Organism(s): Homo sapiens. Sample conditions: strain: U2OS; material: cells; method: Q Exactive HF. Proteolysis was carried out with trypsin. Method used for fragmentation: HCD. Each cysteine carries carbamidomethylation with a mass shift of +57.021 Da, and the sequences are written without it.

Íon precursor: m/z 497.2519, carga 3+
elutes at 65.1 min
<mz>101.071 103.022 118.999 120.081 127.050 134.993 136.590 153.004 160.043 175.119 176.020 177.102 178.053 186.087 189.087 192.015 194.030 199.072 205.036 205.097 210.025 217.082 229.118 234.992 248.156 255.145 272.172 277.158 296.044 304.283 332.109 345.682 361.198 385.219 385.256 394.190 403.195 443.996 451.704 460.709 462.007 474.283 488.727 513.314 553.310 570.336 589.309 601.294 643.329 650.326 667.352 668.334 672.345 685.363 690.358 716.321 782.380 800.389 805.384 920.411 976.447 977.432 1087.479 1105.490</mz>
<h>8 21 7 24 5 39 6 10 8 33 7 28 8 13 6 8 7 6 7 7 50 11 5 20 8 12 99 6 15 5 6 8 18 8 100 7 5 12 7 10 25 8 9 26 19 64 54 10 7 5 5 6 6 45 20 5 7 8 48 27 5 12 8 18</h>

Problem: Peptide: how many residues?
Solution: It has 13 residues.

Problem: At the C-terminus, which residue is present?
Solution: Residue: arginine (R).

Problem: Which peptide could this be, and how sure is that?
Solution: GFRLDTDDGQLPR - 99%

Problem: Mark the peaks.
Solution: 101.071 imm Q, 120.081 imm F, 136.590 y2++, 175.119 y1, 177.102 a2, 186.087 int GQ, 189.087 int DT-CO, 199.072 int DT-H2O, 205.097 b2, 217.082 int DT, 229.118 int LD, 255.145 y2-NH3, 272.172 y2, 277.158 y5-NH3++, 332.109 int DTD, 345.682 b6++, 361.198 b3, 385.219 int RLD, 385.256 y3, 394.190 b7-H2O++, 403.195 b7++, 451.704 b8-H2O++, 460.709 b8++, 474.283 b4, 513.314 y4, 553.310 y5-NH3, 570.336 y5, 589.309 b5, 643.329 y11++, 667.352 y6-H2O, 668.334 y6-NH3, 672.345 b6-H2O, 685.363 y6, 690.358 b6, 782.380 y7-H2O, 800.389 y7, 805.384 b7, 920.411 b8, 977.432 b9, 1087.479 b10-H2O, 1105.490 b10

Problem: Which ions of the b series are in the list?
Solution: b2, b3, b4, b5, b6, b7, b8, b9 and b10.

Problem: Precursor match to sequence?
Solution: Error +1.2 ppm vs. calculated m/z 497.2513.

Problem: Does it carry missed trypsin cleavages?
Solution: Missed sites: 1, after R3.